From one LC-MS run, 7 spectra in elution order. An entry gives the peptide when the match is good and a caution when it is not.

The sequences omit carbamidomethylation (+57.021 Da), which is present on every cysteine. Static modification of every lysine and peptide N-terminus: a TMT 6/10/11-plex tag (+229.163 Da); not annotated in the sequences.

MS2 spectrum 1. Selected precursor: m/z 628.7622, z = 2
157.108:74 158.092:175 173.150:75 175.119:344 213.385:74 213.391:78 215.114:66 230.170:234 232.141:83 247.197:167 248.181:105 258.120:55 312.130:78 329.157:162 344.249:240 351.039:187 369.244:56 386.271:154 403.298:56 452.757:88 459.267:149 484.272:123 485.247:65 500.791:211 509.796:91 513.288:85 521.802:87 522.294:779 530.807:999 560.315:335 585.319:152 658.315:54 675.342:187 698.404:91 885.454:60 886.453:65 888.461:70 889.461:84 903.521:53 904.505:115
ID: none found
Neutral mass: 1255.510 Da

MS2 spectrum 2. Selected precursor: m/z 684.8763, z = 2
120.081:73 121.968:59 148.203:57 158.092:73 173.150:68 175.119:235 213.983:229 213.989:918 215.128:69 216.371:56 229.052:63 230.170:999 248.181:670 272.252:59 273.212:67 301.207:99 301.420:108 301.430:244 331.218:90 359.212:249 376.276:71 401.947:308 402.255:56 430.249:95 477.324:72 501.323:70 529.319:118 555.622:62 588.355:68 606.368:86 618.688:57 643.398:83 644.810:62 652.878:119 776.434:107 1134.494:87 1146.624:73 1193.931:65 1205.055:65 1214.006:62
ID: EAVSM(ox)ETK
How sure: fairly high
Alternatives: none close
Precursor error: +0.6 ppm | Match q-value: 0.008 | Protein's organism: Mus musculus | Neutral mass: 1367.738 Da
What each peak is:
cleaved tag: 230.170
a1: 331.218
b1: 359.212
y1: 376.276
a2: 402.255
b2: 430.249
y2: 477.324
a3: 501.323
b3: 529.319
y3-H2O: 588.355
y3: 606.368
precursor-CH4SO++: 652.878
y5-CH4SO: 776.434

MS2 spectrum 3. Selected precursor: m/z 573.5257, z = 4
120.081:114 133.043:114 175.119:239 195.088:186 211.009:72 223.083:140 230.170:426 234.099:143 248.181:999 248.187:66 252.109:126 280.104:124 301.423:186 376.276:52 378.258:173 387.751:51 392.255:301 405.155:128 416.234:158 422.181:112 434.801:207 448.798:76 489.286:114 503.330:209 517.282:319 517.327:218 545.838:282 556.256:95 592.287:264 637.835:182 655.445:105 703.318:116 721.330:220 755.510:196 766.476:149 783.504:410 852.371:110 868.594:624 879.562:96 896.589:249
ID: unidentified
Neutral mass: 2290.074 Da

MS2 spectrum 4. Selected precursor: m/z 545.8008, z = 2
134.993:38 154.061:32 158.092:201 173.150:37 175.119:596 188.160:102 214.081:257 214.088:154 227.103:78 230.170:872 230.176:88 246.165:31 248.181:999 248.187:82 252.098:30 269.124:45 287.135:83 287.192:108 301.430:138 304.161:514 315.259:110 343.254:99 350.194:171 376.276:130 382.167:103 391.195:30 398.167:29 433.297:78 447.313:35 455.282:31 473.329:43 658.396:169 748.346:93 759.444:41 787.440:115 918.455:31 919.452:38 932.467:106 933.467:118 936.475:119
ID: ISDLEER
How sure: very low
Alternatives: LSDIEER (very low); LSDLEER (very low)
These differ only by I and L, which have the same mass.
Neutral mass: 1089.587 Da
What each peak is, assuming the first:
y1-NH3: 158.092
y1: 175.119
cleaved tag: 230.170
y2-NH3: 287.135
y2: 304.161
a1: 315.259
b1: 343.254
b4: 658.396
y6: 748.346
a5: 759.444
b5: 787.440

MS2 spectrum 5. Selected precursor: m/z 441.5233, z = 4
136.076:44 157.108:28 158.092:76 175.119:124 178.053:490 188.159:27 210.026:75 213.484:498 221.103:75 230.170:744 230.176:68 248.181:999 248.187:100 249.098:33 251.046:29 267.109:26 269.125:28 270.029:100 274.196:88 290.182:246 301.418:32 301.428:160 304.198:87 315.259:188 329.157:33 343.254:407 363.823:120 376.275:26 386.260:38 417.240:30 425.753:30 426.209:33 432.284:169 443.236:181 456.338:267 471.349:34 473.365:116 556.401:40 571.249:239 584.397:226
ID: ILQHELKPNGR
How sure: fairly high
Alternatives: none close
Precursor error: +1.2 ppm | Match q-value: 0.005 | Protein's organism: Mus musculus | Neutral mass: 1762.064 Da
What each peak is:
y1-H2O: 157.108
y1-NH3: 158.092
y1: 175.119
cleaved tag: 230.170
int(PNG): 269.125
a1: 315.259
y3-NH3: 329.157
b1: 343.254
b5-NH3++: 417.240
b5++: 425.753
y4-NH3: 426.209
y4: 443.236
b2: 456.338
a3: 556.401
b3: 584.397

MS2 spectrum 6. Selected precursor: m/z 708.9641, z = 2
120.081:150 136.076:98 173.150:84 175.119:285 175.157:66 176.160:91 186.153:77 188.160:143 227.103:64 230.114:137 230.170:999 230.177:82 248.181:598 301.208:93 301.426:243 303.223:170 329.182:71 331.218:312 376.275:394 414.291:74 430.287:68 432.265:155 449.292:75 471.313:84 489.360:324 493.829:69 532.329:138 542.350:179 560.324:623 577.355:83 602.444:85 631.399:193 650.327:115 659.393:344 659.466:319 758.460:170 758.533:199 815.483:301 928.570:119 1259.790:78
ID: TTVNLAVLK
How sure: medium
Alternatives: none close
Neutral mass: 1415.914 Da
What each peak is:
cleaved tag: 230.170
a1: 303.223
b1: 331.218
y1: 376.275
b2: 432.265
y2: 489.360
y4: 659.466
b5: 758.460
b7: 928.570

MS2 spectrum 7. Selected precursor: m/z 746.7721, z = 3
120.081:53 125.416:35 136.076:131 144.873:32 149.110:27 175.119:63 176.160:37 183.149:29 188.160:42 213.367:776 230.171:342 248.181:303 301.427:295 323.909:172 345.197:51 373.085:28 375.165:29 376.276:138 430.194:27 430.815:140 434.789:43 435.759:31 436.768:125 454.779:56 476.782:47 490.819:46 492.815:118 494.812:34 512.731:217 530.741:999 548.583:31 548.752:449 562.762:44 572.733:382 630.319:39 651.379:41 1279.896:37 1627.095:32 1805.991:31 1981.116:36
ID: not identified
Neutral mass: 2237.294 Da

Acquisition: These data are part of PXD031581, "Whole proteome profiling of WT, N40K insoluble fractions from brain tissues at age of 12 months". The sample was obtained from Mus musculus. Recorded for this sample: run type: fraction series; material: hippocampus; time: 12 months of age; extract: RIPA-insoluble fraction (8 M urea, 2% SDS); tmt mix: wild type and N40K transgenic; fraction: 25. The sample was digested using trypsin. Setup: Q Exactive HF, HCD.